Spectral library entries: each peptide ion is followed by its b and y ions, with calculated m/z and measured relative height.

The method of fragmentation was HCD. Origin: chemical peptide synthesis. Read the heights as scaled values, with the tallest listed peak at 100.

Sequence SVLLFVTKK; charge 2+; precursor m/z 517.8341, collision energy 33
147.113, int 10 y1; 187.108, int 73 b2; 275.208, int 14 y2; 300.192, int 44 b3; 311.700, int 2 y5^2;
368.242, int 5 y6^2; 376.255, int 27 y3; 413.276, int 5 b4; 424.784, int 23 y7^2; 474.318, int 4 y8^2;
475.324, int 21 y4; 560.344, int 1 b5; 622.392, int 85 y5; 735.476, int 73 y6; 848.560, int 100 y7

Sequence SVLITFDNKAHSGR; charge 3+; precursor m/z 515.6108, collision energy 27
175.119, int 1 y1; 187.108, int 34 b2; 228.619, int 1 y4^2; 232.140, int 2 y2; 264.138, int 1 y5^2;
300.192, int 25 b3; 319.172, int 4 y3; 328.185, int 1 y6^2; 385.207, int 5 y7^2; 413.276, int 3 b4;
442.720, int 6 y8^2; 456.231, int 5 y4; 514.324, int 1 b5; 516.255, int 24 y9^2; 527.268, int 6 y5;
566.778, int 100 y10^2; 613.830, int 1 b11^2; 623.320, int 61 y11^2; 655.363, int 1 y6; 679.862, int 89 y12^2;
729.397, int 1 y13^2; 769.406, int 2 y7; 884.433, int 2 y8; 1031.502, int 1 y9; 1132.549, int 2 y10

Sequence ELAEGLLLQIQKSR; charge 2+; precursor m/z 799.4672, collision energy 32
175.119, int 8 y1; 243.134, int 29 b2; 262.151, int 14 y2; 314.171, int 14 b3; 390.246, int 14 y3;
436.769, int 4 y7^2; 443.214, int 4 b4; 493.311, int 7 y8^2; 500.235, int 13 b5; 518.305, int 26 y4;
549.853, int 5 y9^2; 578.364, int 25 y10^2; 613.319, int 21 b6; 631.389, int 30 y5; 642.885, int 19 y11^2;
678.404, int 38 y12^2; 726.403, int 13 b7; 734.946, int 9 y13^2; 759.447, int 65 y6; 839.487, int 4 b8;
872.531, int 100 y7; 967.546, int 3 b9; 985.615, int 95 y8; 1080.630, int 2 b10; 1098.699, int 19 y9;
1155.721, int 62 y10; 1284.763, int 27 y11; 1355.801, int 23 y12

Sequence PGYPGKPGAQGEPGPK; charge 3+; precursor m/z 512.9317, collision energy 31
147.113, int 6 y1; 155.081, int 38 b2; 244.166, int 2 y2; 264.145, int 3 y5^2; 301.187, int 3 y3;
318.145, int 21 b3; 349.187, int 3 b7^2; 398.240, int 22 y4; 413.216, int 6 b9^2; 415.198, int 3 b4;
469.241, int 14 y10^2; 472.219, int 6 b5; 533.288, int 5 y11^2; 561.799, int 6 y12^2; 570.278, int 7 b12^2;
584.304, int 9 y6; 600.314, int 4 b6; 610.325, int 100 y13^2; 647.315, int 4 b14^2; 691.857, int 12 y14^2;
712.362, int 7 y7; 720.367, int 25 y15^2; 840.421, int 3 y9; 937.474, int 26 y10

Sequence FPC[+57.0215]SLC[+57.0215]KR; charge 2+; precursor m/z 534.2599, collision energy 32
175.119, int 12 y1; 245.128, int 5 b2; 303.214, int 2 y2; 405.159, int 4 b3; 412.199, int 13 y6^2;
460.726, int 100 y7^2; 463.245, int 4 y3; 576.329, int 5 y4; 663.361, int 22 y5; 823.391, int 35 y6;
893.401, int 1 b7; 920.444, int 9 y7

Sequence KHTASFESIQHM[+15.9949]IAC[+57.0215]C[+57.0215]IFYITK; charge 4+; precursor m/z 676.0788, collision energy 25
147.113, int 30 y1; 248.160, int 19 y2; 361.245, int 12 y3; 444.714, int 10 b8^2; 471.891, int 9 b12^3;
509.586, int 11 b13^3; 524.308, int 11 y4; 533.265, int 11 b14^3; 552.764, int 17 y8^2; 671.376, int 100 y5;
763.875, int 31 b13^2; 784.460, int 19 y6; 799.393, int 39 b14^2; 879.409, int 14 b15^2; 944.491, int 27 y7;
1089.500, int 9 b18^2; 1104.522, int 22 y8